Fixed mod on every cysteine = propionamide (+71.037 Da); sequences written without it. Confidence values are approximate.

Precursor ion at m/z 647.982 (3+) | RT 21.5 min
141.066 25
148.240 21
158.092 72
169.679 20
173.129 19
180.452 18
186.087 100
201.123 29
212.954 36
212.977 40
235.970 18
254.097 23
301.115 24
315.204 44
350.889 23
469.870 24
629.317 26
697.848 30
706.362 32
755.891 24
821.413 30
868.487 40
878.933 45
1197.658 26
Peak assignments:
y3+: 315.20
y8+: 868.49
y13++: 706.36
y14++: 755.89
y15++: 821.41
y16++: 878.93
b2+: 186.09
b3+: 301.12
y2-NH3+: 201.12
y13-NH3++: 697.85
a2+: 158.09
Candidate: NADMVQSQEAPKQEAPAK
Certainty: strong
Next best: none found
Modifications: none; Chemical formula: C80H132N24O30S; Intensity explained: 60%; Cleavages seen: 6 of 17; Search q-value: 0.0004; From protein: Ribosome binding protein 1 (RRBP1, F1MDC1); Measured neutral mass: 1940.924 Da

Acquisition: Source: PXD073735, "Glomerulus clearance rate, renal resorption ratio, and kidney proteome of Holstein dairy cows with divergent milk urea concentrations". Organism(s): Bos taurus. The sample: strain: German Holstein; material: kidney cortex and medulla; medium: total mixed ration, 15% crude protein. Digestion: trypsin. Note that the instrument was Q Exactive HF.